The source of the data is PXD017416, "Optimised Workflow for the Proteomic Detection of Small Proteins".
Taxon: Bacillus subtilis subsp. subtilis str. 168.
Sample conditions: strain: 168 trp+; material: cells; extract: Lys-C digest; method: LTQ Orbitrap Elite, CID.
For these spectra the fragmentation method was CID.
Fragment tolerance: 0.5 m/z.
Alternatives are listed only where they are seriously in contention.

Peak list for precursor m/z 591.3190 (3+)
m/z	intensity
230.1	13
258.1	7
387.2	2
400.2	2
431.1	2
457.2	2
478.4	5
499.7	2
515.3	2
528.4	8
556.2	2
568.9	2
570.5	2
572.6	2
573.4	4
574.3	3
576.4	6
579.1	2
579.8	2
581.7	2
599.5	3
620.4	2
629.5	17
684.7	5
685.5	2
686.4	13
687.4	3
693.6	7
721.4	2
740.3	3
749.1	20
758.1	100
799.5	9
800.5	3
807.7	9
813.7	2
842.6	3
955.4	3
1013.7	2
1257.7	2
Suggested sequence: [+57.0215]-TVEQPFTILSAPHFK 0.80
Precursor neutral mass: 1770.935 Da
Matched peaks:
528.4 y4
599.5 y5
686.4 y6
799.5 y7
400.2 y7^2
1013.7 y9
1257.7 y11
629.5 y11^2
693.6 y12^2
758.1 y13^2
807.7 y14^2
387.2 b3
515.3 b4
620.4 y11-18^2
749.1 y13-18^2
478.4 b8-18^2
230.1 a2
687.4 y6+i
800.5 y7+i